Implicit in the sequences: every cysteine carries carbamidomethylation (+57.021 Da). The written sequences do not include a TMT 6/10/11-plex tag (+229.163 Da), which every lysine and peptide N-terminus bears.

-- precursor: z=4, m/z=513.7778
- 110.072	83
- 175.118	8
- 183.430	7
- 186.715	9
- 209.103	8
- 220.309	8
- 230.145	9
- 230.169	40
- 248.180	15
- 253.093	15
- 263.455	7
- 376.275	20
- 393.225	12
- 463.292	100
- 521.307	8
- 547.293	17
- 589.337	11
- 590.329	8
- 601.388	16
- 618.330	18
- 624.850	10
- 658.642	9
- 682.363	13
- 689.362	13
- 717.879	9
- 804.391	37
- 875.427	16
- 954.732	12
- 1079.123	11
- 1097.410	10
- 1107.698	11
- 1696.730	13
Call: TDTAADAHDPARPGAK 99%
Modified residues: only the fixed ones
Molecular formula: C81[13C]8H144N24[15N]2O29
Calculated mass: 2051.0802 Da
Error: +0.9 ppm
Share of listed intensity explained: 77%
Cleavages seen: 8 of 15
Source protein: Alpha-2-macroglobulin (A2M, Q7SIH1)
Residues: 948-963
Organism: Bos taurus
Precursor neutral mass: 2051.082 Da
Annotated peaks:
| m/z | ion |
|---|---|
| 110.072 | immonium H |
| 209.103 | int AH |
| 230.169 | tag ion |
| 253.093 | int HD |
| 376.275 | y1+ |
| 393.225 | y9+++ |
| 463.292 | y7++ |
| 547.293 | b3+ |
| 589.337 | y9++ |
| 590.329 | a4+ |
| 601.388 | y4+ |
| 618.330 | b4+ |
| 624.850 | y10++ |
| 682.363 | y11++ |
| 689.362 | b5+ |
| 717.879 | y12++ |
| 804.391 | b6+ |
| 875.427 | b7+ |

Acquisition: Species sampled: Bos taurus. Experimental condition: material: serum. Peptides were produced with trypsin as the protease. Spectra from Q Exactive.